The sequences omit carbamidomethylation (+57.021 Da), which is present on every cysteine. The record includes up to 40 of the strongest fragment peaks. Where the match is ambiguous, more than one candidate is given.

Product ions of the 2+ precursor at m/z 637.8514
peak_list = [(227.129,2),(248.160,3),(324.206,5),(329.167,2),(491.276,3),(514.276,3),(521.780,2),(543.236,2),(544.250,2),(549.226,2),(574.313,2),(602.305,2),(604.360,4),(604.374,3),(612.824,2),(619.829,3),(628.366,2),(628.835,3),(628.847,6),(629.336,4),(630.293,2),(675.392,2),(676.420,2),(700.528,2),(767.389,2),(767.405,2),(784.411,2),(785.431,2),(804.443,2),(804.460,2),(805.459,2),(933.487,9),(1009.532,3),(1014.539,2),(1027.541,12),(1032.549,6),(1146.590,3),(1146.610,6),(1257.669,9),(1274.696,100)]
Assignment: KNVEEAIKDTK - 99%
Formula: C54H95N15O20
Precursor error: +0.4 ppm
Intensity explained: 77%
Bonds covered: 8 of 10
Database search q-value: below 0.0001
From protein: Chaperone protein HtpG (htpG, A0A3M7TIL3)
Location: 514-524
Protein's organism: Chryseobacterium nematophagum
Stretches of unproven order: K8-D9, T10-K11
Peak assignments: 248.16 y2+, 491.28 y4+, 604.36 y5+, 675.39 y6+, 804.44 y7+, 933.49 y8+, 1032.55 y9+, 1146.61 y10+, 784.41 b7+, 1027.54 b9+, 514.28 b9++, 1014.54 y9-H2O+, 324.21 b3-H2O+, 767.39 b7-NH3+, 1009.53 b9-H2O+, 628.85 precursor-H2O++, 629.34 precursor-NH3++, 1274.70 precursor+

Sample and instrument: Sample source (organism): Chryseobacterium nematophagum. Recorded for this sample: material: culture supernatant (secreted proteins); genotype: wild type; time: overnight culture; extract: TCA precipitation. Proteolysis was carried out with trypsin. MS used: timsTOF HT.